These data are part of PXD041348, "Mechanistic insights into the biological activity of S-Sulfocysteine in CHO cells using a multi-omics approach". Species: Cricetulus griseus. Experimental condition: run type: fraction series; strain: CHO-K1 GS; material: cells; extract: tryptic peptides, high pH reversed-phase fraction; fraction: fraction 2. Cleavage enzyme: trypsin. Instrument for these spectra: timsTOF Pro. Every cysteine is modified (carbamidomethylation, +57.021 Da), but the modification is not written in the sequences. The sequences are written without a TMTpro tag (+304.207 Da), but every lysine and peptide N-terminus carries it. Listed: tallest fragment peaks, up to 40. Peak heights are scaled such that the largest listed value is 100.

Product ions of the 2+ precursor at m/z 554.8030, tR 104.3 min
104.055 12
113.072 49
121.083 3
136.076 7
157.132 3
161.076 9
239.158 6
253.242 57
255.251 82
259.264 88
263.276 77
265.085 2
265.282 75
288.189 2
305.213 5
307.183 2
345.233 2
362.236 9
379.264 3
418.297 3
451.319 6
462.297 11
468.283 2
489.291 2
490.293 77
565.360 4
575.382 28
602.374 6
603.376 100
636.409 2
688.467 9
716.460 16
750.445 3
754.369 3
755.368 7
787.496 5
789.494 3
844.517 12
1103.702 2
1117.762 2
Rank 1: GQLIAGMD, firm, 98%
PTMs: only the fixed ones
Elemental formula: C41[13C]7H82N10[15N]2O15S
Share of listed intensity explained: 34%
Peptide ends: one end was not made by the enzyme
Residues the ladder does not order: M7-D8
Assigned peaks:
265.085  y2
305.213  cleaved tag
362.236  b1
462.297  a2
490.293  b2
575.382  a3
603.376  b3
688.467  a4
716.460  b4
787.496  b5
844.517  b6